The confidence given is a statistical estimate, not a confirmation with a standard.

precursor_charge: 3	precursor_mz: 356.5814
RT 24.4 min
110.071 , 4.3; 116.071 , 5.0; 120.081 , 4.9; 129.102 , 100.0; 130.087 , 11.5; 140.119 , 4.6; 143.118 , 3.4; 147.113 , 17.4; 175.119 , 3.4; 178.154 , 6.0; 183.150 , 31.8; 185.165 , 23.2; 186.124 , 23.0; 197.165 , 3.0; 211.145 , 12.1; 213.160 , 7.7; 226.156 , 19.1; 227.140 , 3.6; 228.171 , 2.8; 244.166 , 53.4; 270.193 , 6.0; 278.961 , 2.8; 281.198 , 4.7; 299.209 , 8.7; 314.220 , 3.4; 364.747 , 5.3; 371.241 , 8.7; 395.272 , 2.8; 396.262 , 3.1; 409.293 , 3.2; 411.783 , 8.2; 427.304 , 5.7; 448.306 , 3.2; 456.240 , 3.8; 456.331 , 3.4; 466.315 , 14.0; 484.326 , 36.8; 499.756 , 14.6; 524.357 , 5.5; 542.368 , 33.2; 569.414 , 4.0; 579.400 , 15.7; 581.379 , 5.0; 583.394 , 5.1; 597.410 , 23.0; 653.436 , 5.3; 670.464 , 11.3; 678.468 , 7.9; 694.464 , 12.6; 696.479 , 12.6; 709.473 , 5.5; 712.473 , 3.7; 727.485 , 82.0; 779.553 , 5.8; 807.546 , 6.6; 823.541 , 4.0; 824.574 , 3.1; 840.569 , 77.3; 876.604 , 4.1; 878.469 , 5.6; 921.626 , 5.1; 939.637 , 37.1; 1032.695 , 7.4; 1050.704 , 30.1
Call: KVLGKGKLPK
Confidence: secure, 99%
Close rivals: none close
Modifications: none | Molecular formula: C50H94N14O11 | Share of listed intensity explained: 65% | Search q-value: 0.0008 | Residues whose order the peaks leave open: K7-L8
Ion assignments: y1 = 147.113 | y2 = 244.166 | y5 = 542.368 | y6 = 670.464 | y7 = 727.485 | y8 = 840.569 | y9 = 939.637 | b2 = 228.171 | b6 = 583.394 | b8 = 824.574 | b9 = 921.626 | y1-18 = 129.102 | y1-17 = 130.087 | y2-18 = 226.156 | y2-17 = 227.140 | y6-17 = 653.436 | y8-17 = 823.541 | b2-17 = 211.145 | b7-17 = 694.464 | b8-17 = 807.546 | int(VL-28) = 185.165 | int(GK) = 186.124 | int(VL) = 213.160 | int(LGK) = 299.209 | int(KGK) = 314.220 | int(GKGK) = 371.241 | int(GKLP) = 396.262 | int(KGKL) = 427.304

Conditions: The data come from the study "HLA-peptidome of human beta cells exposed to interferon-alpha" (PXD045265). Species sampled: Homo sapiens. Sample details: strain: ECN90 beta-cell line; material: pancreatic beta cells; treatment: interferon-alpha; fraction: even HPLC fractions pool. Was there a digestion step? No, the peptides were measured without protease treatment. Acquisition instrument: Q Exactive HF.